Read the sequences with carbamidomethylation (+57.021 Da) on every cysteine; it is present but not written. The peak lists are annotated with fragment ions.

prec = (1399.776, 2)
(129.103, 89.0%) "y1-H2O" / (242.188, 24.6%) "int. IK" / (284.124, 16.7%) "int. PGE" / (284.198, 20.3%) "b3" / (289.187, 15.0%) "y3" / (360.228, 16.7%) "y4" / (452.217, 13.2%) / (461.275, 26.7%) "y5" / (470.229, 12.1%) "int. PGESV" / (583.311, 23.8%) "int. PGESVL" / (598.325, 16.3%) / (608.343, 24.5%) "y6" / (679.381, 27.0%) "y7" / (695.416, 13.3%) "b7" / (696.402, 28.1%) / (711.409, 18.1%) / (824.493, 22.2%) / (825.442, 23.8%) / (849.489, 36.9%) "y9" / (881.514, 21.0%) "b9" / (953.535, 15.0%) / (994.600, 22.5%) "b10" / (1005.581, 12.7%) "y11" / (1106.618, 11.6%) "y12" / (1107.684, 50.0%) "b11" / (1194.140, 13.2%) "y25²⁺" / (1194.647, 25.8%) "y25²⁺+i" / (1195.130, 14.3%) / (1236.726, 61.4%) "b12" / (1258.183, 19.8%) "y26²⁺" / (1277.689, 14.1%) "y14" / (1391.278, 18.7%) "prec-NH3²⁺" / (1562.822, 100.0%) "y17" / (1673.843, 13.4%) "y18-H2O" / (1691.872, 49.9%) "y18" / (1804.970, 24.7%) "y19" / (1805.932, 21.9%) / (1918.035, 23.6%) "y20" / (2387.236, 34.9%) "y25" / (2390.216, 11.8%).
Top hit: GLIKPGESVLIEPTSGNTGVGLAFTAAAK, very high
PTMs: none | Molecular formula: C125H208N32O40 | Bonds covered: 16 of 28 | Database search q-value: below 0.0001

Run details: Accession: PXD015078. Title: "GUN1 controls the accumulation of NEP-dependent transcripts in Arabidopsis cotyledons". Taxonomy: Arabidopsis thaliana. Sample details: strain: Col-0; genotype: wild type; material: seedlings (cotyledons); treatment: lincomycin; time: 6 days after sowing; extract: soluble protein fraction. Protease for the digest: trypsin. Measured on Q Exactive.